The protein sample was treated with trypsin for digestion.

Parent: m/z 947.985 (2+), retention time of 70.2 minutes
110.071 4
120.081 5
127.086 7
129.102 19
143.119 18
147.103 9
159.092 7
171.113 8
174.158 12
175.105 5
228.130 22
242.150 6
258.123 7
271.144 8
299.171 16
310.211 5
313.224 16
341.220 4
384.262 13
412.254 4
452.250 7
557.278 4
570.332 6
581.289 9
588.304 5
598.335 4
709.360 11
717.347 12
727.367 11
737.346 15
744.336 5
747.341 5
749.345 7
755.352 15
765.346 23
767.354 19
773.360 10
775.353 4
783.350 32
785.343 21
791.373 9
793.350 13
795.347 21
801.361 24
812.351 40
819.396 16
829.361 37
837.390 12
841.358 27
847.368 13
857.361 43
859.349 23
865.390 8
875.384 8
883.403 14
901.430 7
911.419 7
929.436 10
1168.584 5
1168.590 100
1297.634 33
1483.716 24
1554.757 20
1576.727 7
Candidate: GLGIAWEPLTFEEYAAK
Conf.: 0.99
Modifications: none
Formula: C90H131N19O26
Bond coverage: 8 of 16
Observed mass: 1893.955 Da
Order taken from the database: G1-L2, P8-E12, Y14-K17
Labelled peaks: 452.250 -> y4, 581.289 -> y5, 1168.590 -> y10, 1297.634 -> y11, 1483.716 -> y12, 1554.757 -> y13, 171.113 -> b2, 228.130 -> b3, 341.220 -> b4, 412.254 -> b5, 598.335 -> b6, 727.367 -> b7, 129.102 -> y1-H2O, 709.360 -> b7-H2O, 143.119 -> a2, 313.224 -> a4, 384.262 -> a5, 242.150 -> int GIA, 588.304 -> int PLTFE, 717.347 -> int PLTFEE, 120.081 -> imm. F, 159.092 -> imm. W